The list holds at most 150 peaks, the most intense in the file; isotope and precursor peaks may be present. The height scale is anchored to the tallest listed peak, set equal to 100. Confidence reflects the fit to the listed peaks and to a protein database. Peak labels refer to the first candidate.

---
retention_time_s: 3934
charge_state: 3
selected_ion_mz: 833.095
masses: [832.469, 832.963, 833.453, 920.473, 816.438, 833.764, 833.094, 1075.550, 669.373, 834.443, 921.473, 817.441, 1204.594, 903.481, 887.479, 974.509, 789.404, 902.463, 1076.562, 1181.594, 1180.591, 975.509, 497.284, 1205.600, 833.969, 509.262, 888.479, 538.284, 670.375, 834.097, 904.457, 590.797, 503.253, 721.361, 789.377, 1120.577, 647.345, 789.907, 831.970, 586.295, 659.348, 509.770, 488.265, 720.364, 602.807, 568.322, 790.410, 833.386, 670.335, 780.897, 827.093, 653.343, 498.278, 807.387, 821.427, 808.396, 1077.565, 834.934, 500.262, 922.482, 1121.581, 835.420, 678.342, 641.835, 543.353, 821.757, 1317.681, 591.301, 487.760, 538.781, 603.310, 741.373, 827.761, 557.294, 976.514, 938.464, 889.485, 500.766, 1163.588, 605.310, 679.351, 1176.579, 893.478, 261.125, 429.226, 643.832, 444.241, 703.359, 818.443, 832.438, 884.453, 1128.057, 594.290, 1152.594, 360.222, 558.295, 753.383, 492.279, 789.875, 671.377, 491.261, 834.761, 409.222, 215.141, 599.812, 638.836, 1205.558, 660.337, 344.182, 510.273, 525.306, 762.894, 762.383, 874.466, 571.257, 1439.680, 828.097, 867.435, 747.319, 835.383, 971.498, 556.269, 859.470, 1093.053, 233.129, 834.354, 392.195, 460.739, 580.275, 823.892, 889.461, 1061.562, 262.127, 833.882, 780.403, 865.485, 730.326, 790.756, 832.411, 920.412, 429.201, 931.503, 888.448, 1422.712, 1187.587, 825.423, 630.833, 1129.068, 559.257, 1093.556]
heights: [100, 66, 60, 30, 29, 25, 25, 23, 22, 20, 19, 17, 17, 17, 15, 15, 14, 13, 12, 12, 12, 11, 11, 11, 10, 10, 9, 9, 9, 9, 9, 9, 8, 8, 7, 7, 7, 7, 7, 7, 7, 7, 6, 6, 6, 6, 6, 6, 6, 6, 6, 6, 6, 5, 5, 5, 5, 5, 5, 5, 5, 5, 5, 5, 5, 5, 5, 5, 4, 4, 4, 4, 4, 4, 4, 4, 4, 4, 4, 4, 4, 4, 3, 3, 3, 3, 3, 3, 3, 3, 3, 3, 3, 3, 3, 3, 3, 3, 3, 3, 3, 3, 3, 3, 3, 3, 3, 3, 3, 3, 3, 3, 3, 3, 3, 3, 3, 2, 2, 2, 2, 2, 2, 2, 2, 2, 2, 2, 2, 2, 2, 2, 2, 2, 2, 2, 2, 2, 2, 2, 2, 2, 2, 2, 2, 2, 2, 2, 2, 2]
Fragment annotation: 360.222 is y_3 | 497.284 is y_4 | 568.322 is y_5 | 669.373 is y_6 | 816.438 is y_7 | 887.479 is y_8 | 444.241 is y_8^2+ | 974.509 is y_9 | 487.760 is y_9^2+ | 1075.550 is y_10 | 538.284 is y_10^2+ | 1204.594 is y_11 | 602.807 is y_11^2+ | 1317.681 is y_12 | 659.348 is y_12^2+ | 789.404 is y_14^2+ | 889.461 is y_16^2+ | 1128.057 is y_20^2+ | 429.201 is b_4 | 557.294 is b_5 | 720.364 is b_6 | 807.387 is b_7 | 920.473 is b_8 | 460.739 is b_8^2+ | 509.262 is b_9^2+ | 1180.591 is b_10 | 590.797 is b_10^2+ | 647.345 is b_11^2+ | 1422.712 is b_12 | 762.383 is b_13^2+ | 1187.587 is y_11-NH3 | 594.290 is y_11-NH3^2+ | 780.403 is y_14-H2O^2+ | 780.897 is y_14-NH3^2+ | 789.377 is b_7-H2O | 902.463 is b_8-H2O | 500.262 is b_9-H2O^2+ | 638.836 is b_11-NH3^2+ | 703.359 is b_12-NH3^2+ | 753.383 is b_13-H2O^2+ | 215.141 is a_2 | 1152.594 is a_10 | 827.093 is p-H2O^3+ | 833.094 is p^3+ | 233.129 is PY-CO internal | 261.125 is PY internal | 344.182 is IET internal | 492.279 is KYSL internal | 503.253 is PYIE internal | 500.766 is b_9-H2O^2+ iso1 | 538.781 is y_10^2+ iso1 | 558.295 is b_5 iso1 | 591.301 is b_10^2+ iso1 | 603.310 is y_11^2+ iso1 | 670.375 is y_6 iso1 | 671.377 is y_6 iso2 | 789.907 is y_14^2+ iso1 | 790.410 is y_14^2+ iso2 | 808.396 is b_7 iso1 | 817.441 is y_7 iso1 | 818.443 is y_7 iso2 | 888.479 is y_8 iso1 | 889.485 is y_8 iso2 | 921.473 is b_8 iso1 | 922.482 is b_8 iso2 | 975.509 is y_9 iso1 | 976.514 is y_9 iso2 | 1076.562 is y_10 iso1 | 1077.565 is y_10 iso2 | 1181.594 is b_10 iso1 | 1205.600 is y_11 iso1
Peptide call: ELADKYSLPYIETSAFTAHNVK
Match confidence: 0.99
Formula: C114H173N27O36
Calculated mass: 2496.2537 Da
Cleavages seen: 17 of 21
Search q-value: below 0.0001
Order not shown by the fragments: E1-L2, A3-D4, N20-K22

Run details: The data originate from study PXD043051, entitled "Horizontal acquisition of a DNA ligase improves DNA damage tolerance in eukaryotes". The sample comes from Adineta vaga. The sample: material: whole animal soluble protein extract. The protease used was trypsin. Acquisition instrument: timsTOF Pro.